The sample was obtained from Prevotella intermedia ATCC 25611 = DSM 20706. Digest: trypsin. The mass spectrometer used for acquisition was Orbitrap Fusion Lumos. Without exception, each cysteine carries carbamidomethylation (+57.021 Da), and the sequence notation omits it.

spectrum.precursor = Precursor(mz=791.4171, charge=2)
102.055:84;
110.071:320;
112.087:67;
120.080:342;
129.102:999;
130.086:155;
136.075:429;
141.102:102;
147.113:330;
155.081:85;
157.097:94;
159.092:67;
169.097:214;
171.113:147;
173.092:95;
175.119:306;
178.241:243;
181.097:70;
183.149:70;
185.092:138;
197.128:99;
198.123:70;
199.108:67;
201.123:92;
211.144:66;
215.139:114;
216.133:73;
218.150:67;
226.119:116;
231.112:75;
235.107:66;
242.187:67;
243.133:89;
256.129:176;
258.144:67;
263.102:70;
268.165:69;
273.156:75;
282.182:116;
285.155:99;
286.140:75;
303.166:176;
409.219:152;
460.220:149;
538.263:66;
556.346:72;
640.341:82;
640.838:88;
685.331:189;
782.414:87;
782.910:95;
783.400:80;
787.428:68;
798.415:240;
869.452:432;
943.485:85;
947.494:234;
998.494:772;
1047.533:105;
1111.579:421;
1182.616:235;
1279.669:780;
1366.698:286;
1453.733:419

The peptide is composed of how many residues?
14 residues long.

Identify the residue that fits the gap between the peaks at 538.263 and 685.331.
The separation is 147.068, consistent with phenylalanine (F) at residue mass 147.068.

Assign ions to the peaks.
Imm-E 102.055 | Imm-R-NH3 112.087 | Imm-F 120.080 | Imm-Y 136.075 | int(PA-CO) 141.102 | int(SP-CO) 157.097 | int(PA) 169.097 | y_1 175.119 | int(SP) 185.092 | b_2-H2O 198.123 | b_2-NH3 199.108 | int(IE-CO) 215.139 | b_2 216.133 | int(AY) 235.107 | int(IE) 243.133 | int(SPA) 256.129 | int(PAI) 282.182 | b_3-H2O 285.155 | b_3-NH3 286.140 | b_3 303.166 | y_3 409.219 | y_4 538.263 | y_11(2+) 640.341 | y_11(2+) 13C 640.838 | y_5 685.331 | precursor-H2O(2+) 782.414 | precursor-NH3(2+) 782.910 | y_6 798.415 | y_7 869.452 | y_8 998.494 | y_9 1111.579 | y_10 1182.616 | y_11 1279.669 | y_12 1366.698 | y_13 1453.733

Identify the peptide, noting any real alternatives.
KSSPAIEAIFEAYR [99%]